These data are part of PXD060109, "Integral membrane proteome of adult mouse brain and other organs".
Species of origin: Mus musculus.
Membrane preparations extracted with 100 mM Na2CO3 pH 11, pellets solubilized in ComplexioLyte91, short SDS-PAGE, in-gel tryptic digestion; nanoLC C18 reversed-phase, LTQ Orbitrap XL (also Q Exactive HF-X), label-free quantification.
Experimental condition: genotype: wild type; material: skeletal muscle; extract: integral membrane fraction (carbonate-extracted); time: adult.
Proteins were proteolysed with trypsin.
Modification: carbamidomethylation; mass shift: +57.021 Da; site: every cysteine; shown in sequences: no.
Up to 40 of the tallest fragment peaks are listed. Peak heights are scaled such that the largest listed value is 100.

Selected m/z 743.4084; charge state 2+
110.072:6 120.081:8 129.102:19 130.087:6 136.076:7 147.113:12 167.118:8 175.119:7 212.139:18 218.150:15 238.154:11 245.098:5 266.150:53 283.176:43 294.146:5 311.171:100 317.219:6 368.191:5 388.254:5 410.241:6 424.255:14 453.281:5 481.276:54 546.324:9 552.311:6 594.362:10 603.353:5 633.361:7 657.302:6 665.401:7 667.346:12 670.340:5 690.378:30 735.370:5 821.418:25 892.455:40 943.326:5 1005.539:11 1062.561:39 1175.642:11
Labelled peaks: y1-H2O = 129.10, y1-NH3 = 130.09, y1 = 147.11, y2 = 218.15, a3 = 283.18, b3-NH3 = 294.15, b3 = 311.17, y3 = 317.22, y4 = 388.25, b4 = 424.26, a5 = 453.28, b5 = 481.28, y6 = 546.32, b6 = 594.36, y7 = 633.36, b7 = 665.40, y8 = 690.38, y9 = 821.42, y10 = 892.46, y11 = 1005.54, y12 = 1062.56, y13 = 1175.64
ID: KAE[Dehydrated]IGIAMGSGTAVAK
Reliability: favoured, 70%